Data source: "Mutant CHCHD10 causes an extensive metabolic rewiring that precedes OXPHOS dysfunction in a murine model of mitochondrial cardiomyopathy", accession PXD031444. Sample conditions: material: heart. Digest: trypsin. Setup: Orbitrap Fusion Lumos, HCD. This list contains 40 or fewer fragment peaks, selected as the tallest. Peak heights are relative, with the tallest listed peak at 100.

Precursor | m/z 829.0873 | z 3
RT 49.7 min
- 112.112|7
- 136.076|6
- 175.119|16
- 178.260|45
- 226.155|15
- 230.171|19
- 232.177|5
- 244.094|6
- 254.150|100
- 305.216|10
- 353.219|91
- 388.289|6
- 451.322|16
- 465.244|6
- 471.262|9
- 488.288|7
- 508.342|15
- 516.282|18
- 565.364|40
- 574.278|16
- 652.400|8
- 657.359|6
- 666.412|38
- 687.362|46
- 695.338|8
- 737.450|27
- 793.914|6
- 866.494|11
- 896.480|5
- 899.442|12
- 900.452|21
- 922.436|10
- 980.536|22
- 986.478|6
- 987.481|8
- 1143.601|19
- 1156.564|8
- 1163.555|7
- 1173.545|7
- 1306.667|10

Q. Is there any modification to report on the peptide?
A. Yes. Modification entry: a TMTpro tag on the N-terminus, carbamidomethylation on C1, a TMTpro tag on K6 and carbamidomethylation on C14.

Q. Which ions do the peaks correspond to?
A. 175.12: y1+ | 574.28: y5+ | 687.36: y6+ | 899.44: y8+ | 986.48: y9+ | 465.24: b1+ | 695.34: b3+ | 657.36: b6++ | 793.91: b8++ | 305.22: cleaved tag

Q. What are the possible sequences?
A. [+304.2071]-C[+57.0215]TEEGK[+304.2071]WSPDIPAC[+57.0215]AR (very strong)